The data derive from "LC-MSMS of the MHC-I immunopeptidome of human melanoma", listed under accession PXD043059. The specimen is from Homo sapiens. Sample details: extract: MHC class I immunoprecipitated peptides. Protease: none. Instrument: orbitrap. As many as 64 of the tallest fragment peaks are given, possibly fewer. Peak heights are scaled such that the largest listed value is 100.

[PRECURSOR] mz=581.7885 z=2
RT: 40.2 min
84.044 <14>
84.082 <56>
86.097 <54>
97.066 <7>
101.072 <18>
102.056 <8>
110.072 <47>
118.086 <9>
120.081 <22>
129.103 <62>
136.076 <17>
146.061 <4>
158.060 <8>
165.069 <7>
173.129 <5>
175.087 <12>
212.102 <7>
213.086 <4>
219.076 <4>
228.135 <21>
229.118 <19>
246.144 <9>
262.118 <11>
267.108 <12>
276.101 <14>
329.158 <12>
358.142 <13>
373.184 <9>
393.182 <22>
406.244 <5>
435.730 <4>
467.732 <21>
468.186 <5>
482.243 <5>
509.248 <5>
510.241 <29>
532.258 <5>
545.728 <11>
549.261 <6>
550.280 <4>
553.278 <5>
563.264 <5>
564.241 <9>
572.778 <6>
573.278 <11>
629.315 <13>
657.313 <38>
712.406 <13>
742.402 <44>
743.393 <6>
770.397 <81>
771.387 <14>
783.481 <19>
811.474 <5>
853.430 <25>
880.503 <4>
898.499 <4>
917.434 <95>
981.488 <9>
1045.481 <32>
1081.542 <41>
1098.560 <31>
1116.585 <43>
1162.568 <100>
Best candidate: SERHFIM(+15.99)QV [0.99]
Modified residues: oxidation on M7; Chemical formula: C50H79N15O15S; Calculated mass: 1161.5601 Da; Mass error: +2.0 ppm; Share of listed intensity explained: 59%; Bonds covered: 6 of 8; Source protein: Importin subunit beta-1 (KPNB1, Q14974); Species: Homo sapiens; Precursor neutral mass: 1161.562 Da
Peak identities: immonium E-H2O 84.044, immonium L/I 86.097, immonium Q 101.072, immonium E 102.056, immonium H 110.072, y1+ 118.086, immonium F 120.081, y2-H2O+ 228.135, y2-NH3+ 229.118, y2+ 246.144, b5++ 329.158, b3+ 373.184, y3+ 393.182, b4+ 510.241, precursor-H2O++ 572.778, precursor-NH3++ 573.278, a5+ 629.315, b5+ 657.313, a6+ 742.402, b6+ 770.397, b7-CH4SO+ 853.430, b7+ 917.434, b8-CH4SO+ 981.488, b8+ 1045.481, precursor+ 1162.568